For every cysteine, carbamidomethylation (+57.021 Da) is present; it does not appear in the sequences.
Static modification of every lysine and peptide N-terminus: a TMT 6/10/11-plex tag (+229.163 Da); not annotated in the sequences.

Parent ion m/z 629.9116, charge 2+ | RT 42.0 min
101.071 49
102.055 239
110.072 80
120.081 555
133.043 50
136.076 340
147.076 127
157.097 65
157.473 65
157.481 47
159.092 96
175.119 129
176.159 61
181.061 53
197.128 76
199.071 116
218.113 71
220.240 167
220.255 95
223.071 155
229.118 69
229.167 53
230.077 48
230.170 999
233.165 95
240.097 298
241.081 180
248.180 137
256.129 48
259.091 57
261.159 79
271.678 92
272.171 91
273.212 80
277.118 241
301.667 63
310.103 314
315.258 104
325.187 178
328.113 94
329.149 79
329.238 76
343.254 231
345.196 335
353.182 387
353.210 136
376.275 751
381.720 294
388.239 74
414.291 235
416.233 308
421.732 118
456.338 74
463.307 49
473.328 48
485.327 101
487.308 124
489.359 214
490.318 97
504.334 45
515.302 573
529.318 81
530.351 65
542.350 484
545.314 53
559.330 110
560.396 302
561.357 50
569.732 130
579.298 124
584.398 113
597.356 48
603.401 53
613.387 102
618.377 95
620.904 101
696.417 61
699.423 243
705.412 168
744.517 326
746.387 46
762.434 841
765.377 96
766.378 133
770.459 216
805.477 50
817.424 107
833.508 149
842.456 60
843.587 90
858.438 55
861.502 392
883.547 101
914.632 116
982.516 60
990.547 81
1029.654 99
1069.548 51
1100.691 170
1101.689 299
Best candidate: DAVLAALK - 98%
Modifications: only the fixed ones | Elemental formula: C52[13C]8H105N11[15N]2O15 | Calculated mass: 1257.8062 Da | Precursor mass error: +1.9 ppm | Share of listed intensity explained: 29% | Backbone bonds with an ion: 6 of 7 | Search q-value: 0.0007 | Protein's organism: Oceanidesulfovibrio marinus | Precursor neutral mass: 1257.809 Da
Annotation: 376.275 y1 +K, 489.359 y2 +L, 560.396 y3 +A, 744.517 y5 +LA, 843.587 y6 +V, 345.196 b1 +D, 416.233 b2 +A, 515.302 b3 +V, 699.423 b5 +LA, 770.459 b6 +A, 883.547 b7 +L, 388.239 a2, 487.308 a3, 620.904 precursor-H2O^2, 230.170 whole tag

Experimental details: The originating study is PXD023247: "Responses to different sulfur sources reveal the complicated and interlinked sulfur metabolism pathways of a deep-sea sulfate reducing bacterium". Species of origin: Oceanidesulfovibrio marinus. Conditions of this sample: run type: fraction series; strain: CS1; material: cells. Enzyme: trypsin. Setup: Q Exactive Plus, HCD.